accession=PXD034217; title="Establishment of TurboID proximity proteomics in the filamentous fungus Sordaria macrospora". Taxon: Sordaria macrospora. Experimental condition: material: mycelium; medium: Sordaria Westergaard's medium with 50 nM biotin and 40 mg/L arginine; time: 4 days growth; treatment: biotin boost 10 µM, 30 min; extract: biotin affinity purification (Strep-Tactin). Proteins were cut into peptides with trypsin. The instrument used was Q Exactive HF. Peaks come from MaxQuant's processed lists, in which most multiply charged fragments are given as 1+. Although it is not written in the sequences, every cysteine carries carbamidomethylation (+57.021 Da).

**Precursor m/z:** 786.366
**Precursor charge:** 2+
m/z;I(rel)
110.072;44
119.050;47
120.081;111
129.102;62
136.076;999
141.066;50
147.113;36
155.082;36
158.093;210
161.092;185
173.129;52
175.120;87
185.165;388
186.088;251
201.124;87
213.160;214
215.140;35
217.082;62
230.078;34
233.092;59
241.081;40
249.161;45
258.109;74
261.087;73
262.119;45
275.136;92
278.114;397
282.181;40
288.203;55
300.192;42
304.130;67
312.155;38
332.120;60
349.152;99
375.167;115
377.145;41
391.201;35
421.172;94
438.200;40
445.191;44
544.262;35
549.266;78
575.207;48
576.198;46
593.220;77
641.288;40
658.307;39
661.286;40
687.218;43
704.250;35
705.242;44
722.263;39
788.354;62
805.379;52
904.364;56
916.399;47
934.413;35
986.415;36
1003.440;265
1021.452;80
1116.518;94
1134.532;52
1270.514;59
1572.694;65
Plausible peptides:
1) VLSEDNFESLYNAA (prob. 99%)
Bonds covered: 10 of 13; From protein: Biotin carboxylase (SMACR_09567, A0A8S8ZG96); Specificity: one end was not made by the enzyme
Peak assignments: imm(F) 120.081, imm(Y) 136.076, NA-CO internal 158.093, y2 161.092, LS-CO internal 173.129, a2 185.165, NA internal 186.088, LS internal 201.124, b2 213.160, SE internal 217.082, DN internal 230.078, y3-NH3 258.109, NF internal 262.119, y3 275.136, YN internal 278.114, b3-H2O 282.181, b3 300.192, YNA internal 349.152, DNF internal 377.145, LYN internal 391.201, y4-NH3 421.172, y4 438.200, LSED internal 445.191, b5 544.262, b6 658.307, b7-NH3 788.354, b7 805.379, b8-H2O 916.399, b8 934.413, b9-H2O 1003.440, b9 1021.452, b10-H2O 1116.518, b10 1134.532